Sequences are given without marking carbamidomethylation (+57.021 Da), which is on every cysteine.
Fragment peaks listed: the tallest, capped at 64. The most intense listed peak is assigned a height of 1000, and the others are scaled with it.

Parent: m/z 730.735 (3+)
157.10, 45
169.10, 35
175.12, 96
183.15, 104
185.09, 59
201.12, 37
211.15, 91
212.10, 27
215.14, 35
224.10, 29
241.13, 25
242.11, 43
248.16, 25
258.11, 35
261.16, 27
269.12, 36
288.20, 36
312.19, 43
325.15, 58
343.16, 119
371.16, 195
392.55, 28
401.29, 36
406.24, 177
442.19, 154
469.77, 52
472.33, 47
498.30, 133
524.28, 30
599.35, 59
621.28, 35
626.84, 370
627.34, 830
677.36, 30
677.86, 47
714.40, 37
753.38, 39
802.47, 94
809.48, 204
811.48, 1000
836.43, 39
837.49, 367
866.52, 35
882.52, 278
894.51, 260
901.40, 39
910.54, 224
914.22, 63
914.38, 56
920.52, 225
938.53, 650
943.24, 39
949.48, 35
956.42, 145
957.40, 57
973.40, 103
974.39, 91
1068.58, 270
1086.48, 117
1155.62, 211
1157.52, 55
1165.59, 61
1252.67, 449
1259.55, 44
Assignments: 175.12 = y1 +R; 288.20 = y2 +L; 401.29 = y3 +L; 472.33 = y4 +A; 811.48 = y7 +PNQ; 406.24 = y7^2; 882.52 = y8 +A; 1068.58 = y10 +GE; 1155.62 = y11 +S; 1252.67 = y12 +P; 626.84 = y12^2; 677.36 = y13^2 +T; 498.30 = b4; 627.34 = b5 +E; 837.49 = b7 +PL; 938.53 = b8 +T; 469.77 = b8^2; 269.12 = b2-17; 920.52 = b8-18; 599.35 = a5; 910.54 = a8; 157.10 = internal PS-28; 169.10 = internal AP; 183.15 = internal PL-28; 185.09 = internal PS; 211.15 = internal PL; 212.10 = internal PN; 215.14 = internal LT; 224.10 = internal PSG-18; 242.11 = internal PSG; 258.11 = internal GEA; 312.19 = internal PLT; 343.16 = internal TPSG; 371.16 = internal PSGE; 442.19 = internal PSGEA; 524.28 = internal PNQAL; 677.86 = y13^2 M+1
Candidates:
* RELVEPLTPSGEAPNQALLR (0.99)
Modified residues: none; Calculated mass: 2189.1804 Da; Matched intensity: 78%; Organism: Homo sapiens

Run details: This one is from Homo sapiens. Sample conditions: material: cells; genotype: EGFR Y998A; extract: EGFR immunoprecipitate; method: AP-MS, Q Exactive. Method used for fragmentation: HCD.